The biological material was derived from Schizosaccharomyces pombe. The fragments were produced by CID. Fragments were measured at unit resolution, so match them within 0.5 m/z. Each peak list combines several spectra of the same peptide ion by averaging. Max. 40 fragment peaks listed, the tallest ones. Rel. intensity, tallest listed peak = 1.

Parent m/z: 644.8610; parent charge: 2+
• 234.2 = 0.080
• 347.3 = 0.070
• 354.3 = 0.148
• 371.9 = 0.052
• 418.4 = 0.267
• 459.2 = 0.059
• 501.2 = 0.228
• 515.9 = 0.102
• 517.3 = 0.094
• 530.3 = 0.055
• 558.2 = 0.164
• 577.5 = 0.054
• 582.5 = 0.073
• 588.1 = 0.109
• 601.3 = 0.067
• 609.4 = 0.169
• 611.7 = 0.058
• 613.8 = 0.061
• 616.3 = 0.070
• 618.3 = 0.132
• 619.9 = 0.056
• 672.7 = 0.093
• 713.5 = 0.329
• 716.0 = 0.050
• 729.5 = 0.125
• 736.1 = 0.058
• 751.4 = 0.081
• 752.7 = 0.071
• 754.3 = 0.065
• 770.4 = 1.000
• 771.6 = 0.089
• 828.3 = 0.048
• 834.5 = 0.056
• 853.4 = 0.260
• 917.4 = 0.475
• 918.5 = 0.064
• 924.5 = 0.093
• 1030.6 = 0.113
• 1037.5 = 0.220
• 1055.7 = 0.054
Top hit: EEIFGPVVAISK
Probability correct: 0.99
PTMs: none; Protein: Putative aldehyde dehydrogenase-like protein C922.07c (SPAC922.07c, Q9URW9); Protein positions: 395-406; Organism: Schizosaccharomyces pombe
Peak labels:
234.2 → y2
347.3 → y3
354.3 → b3-H2O
418.4 → y4
459.2 → y9++
501.2 → b4-H2O
515.9 → y10++
517.3 → y5
558.2 → b5-H2O
616.3 → y6
713.5 → y7
754.3 → b7-H2O
770.4 → y8
771.6 → y8 isotope
853.4 → b8-H2O
917.4 → y9
918.5 → y9 isotope
924.5 → b9-H2O
1030.6 → y10
1037.5 → b10-H2O
1055.7 → b10